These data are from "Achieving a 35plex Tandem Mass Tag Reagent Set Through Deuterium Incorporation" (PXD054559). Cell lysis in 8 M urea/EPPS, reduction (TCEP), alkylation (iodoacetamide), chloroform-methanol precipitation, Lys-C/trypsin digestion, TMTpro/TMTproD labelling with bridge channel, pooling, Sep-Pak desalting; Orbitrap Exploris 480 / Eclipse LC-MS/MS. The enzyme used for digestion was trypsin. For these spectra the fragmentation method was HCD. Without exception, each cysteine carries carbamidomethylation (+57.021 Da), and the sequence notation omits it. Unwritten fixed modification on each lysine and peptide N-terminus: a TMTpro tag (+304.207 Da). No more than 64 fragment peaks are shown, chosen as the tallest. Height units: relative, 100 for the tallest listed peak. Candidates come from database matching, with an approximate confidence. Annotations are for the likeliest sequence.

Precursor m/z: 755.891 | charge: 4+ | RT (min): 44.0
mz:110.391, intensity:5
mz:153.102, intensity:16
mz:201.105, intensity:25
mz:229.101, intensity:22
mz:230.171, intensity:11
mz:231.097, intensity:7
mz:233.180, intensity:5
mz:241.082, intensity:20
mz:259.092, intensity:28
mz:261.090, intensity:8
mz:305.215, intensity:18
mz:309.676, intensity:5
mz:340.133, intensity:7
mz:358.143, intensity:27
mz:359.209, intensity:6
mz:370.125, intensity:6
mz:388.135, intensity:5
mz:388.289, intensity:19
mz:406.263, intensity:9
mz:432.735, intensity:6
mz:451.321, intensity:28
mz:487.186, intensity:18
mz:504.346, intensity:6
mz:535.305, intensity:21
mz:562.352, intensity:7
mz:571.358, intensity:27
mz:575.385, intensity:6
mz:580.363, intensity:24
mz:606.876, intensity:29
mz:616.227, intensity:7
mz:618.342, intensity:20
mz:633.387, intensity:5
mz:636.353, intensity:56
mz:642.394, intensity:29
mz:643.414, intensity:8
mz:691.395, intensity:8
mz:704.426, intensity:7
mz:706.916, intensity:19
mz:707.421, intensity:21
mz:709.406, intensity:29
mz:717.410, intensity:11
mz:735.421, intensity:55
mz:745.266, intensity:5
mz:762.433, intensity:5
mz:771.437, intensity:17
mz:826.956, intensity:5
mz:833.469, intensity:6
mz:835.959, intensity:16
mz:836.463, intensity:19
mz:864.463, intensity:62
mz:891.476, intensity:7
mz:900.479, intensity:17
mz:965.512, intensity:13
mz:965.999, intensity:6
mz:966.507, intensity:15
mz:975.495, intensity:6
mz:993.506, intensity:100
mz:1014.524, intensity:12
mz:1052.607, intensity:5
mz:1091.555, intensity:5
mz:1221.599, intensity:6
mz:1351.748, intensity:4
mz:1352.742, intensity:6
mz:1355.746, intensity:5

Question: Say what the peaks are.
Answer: {"451.321": "y1", "580.363": "y2", "709.406": "y3", "571.358": "y4++", "606.876": "y5++", "642.394": "y6++", "706.916": "y7++", "771.437": "y8++", "835.959": "y9++", "900.479": "y10++", "965.999": "y11++", "1014.524": "y12++", "406.263": "b1", "535.305": "b2", "636.353": "b3", "735.421": "b4", "864.463": "b5", "993.506": "b6", "1221.599": "b8", "562.352": "y2-H2O", "691.395": "y3-H2O", "633.387": "y6-H2O++", "762.433": "y8-H2O++", "826.956": "y9-H2O++", "891.476": "y10-H2O++", "618.342": "b3-H2O", "717.410": "b4-H2O", "975.495": "b6-H2O", "707.421": "a4", "965.512": "a6", "201.105": "internal PM-CO", "229.101": "internal PM", "231.097": "internal ET", "241.082": "internal EE-H2O", "259.092": "internal EE", "261.090": "internal ME", "340.133": "internal EPM-H2O", "358.143": "internal EPM", "370.125": "internal EEE-H2O", "388.135": "internal EEE", "487.186": "internal EEPM", "504.346": "internal AK", "575.385": "internal AAK", "616.227": "internal PMEEE", "704.426": "internal EAAK", "745.266": "internal PMEEEE", "305.215": "intact tag", "836.463": "y9++ 13C", "966.507": "y11++ 13C"}

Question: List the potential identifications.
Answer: TETVEEPMEEEEAAKEEK
ID confidence: near certain, 99%

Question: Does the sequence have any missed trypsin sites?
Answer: The sequence shows 1: after K15.

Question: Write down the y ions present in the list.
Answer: y1, y2, y3, y4, y5, y6, y7, y8, y9, y10, y11 and y12.

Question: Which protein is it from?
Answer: Endoplasmin (HSP90B1, P14625), residues 286 to 303.

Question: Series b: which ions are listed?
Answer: b1, b2, b3, b4, b5, b6 and b8.